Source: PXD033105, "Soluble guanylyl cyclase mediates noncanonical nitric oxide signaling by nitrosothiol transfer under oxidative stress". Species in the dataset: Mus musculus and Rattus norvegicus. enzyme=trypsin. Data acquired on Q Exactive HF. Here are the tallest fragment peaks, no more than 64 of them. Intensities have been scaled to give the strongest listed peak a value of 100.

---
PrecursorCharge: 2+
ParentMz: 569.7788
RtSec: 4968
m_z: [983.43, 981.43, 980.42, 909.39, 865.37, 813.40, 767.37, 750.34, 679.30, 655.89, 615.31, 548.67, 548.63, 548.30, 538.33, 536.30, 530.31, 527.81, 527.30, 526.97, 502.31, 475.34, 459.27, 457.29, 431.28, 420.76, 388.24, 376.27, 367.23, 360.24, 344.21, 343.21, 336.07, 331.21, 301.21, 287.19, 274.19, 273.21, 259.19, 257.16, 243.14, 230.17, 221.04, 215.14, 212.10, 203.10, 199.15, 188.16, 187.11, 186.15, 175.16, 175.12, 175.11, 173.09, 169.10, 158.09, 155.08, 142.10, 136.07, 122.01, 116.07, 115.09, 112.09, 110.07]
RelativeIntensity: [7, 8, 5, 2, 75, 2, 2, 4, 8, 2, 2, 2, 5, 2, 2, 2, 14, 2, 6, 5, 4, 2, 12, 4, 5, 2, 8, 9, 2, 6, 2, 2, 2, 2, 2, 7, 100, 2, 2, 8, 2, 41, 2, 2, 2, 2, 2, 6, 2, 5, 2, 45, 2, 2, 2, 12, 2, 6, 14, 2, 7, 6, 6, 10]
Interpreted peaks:
  175.12 y1 +R
  274.19 y2 +V
  287.19 b1 +[TMT6plex]-G
  388.24 b2 +T
  459.27 b3 +A
  530.31 b4 +A
  679.30 b5 +C[Methylthio]
  750.34 b6 +A
  865.37 b7 +D
  158.09 y1-NH3
  257.16 y2-NH3
  259.19 a1
  360.24 a2
  431.28 a3
  502.31 a4
  155.08 int TA-H2O
  173.09 int TA
  221.04 int AC[Methylthio]
  336.07 int C[Methylthio]AD
  112.09 immonium R-NH3
  230.17 tag ion
Top candidate: [TMT6plex]-GTAAC[Methylthio]ADVR
Match probability: 99%
Formula: C42[13C]4H80N13[15N]O15S2
Precursor error: -3.8 ppm
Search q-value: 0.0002